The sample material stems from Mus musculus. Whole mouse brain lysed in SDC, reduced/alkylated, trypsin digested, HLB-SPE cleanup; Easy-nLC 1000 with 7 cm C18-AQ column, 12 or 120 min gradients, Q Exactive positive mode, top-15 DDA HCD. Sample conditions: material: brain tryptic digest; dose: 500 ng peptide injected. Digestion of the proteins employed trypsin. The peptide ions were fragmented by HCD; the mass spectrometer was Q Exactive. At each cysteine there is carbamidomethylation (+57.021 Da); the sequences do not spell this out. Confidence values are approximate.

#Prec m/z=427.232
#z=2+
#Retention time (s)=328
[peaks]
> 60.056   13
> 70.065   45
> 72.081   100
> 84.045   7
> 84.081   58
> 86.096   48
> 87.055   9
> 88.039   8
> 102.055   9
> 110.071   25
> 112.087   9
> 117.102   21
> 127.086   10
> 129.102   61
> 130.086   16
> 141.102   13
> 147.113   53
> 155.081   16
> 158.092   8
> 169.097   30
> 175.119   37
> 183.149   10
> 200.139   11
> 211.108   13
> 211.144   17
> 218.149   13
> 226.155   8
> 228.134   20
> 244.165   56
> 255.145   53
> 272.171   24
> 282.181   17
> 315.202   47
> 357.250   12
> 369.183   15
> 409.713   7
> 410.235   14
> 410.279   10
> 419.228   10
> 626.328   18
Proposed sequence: VQVNHEK
How sure: fairly high
Close rivals: none
Calculated mass: 852.4454 Da; Explained intensity: 43%; Backbone bonds with an ion: 2 of 6; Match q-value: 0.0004; Protein's organism: Mus musculus; Neutral mass: 852.449 Da
Fragment annotation: immonium V = 72.081, y1-H2O = 129.102, immonium K-NH3 = 84.081, y1 = 147.113, immonium H = 110.071, b2 = 228.134, y5 = 626.328, y1-NH3 = 130.086, y6-NH3²⁺ = 369.183, b2-NH3 = 211.108, a2 = 200.139, immonium N = 87.055, immonium E = 102.055, immonium E-H2O = 84.045